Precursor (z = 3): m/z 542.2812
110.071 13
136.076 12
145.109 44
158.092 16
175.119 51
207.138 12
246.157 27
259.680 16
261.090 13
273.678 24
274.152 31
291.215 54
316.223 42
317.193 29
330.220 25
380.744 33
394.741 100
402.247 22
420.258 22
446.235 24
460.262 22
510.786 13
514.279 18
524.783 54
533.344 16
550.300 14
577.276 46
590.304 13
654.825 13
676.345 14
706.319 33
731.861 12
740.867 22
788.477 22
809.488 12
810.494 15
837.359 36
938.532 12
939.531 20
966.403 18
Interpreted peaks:
y1 +R	175.119
y2 +A	246.157
y3 +A	317.193
y4 +E	446.235
y5 +M	577.276
y6 +E	706.319
y7 +M	837.359
y8 +E	966.403
y10 2+ +K[iTRAQ4plex]L	676.345
b1 +[iTRAQ4plex]-E	274.152
b2 2+ +K[iTRAQ4plex]	273.678
b3 2+ +L	330.220
b4 +E	788.477
b4 2+	394.741
b5 2+ +M	460.262
b6 2+ +E	524.783
b7 2+ +M	590.304
b8 2+ +E	654.825
y1-NH3	158.092
int(EM)	261.090
intact tag	145.109
Sequence: [iTRAQ4plex]-EK[iTRAQ4plex]LEMEMEAAR
Match confidence: confident, 99%
Formula: C62[13C]6H117N17[15N]2O22S2; Matched intensity: 63%; Bonds covered: 10 of 10; From protein: Non-POU domain-containing octamer-binding protein (Nono, Q99K48); Protein positions: 296-306; Order not fixed by the main ion series: none

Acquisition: Taxonomy: Mus musculus. The sample: material: sperm; itraq mix: Cmtm4 knockout and wild type. Digest: trypsin. Tandem mass spectra were obtained on Q Exactive.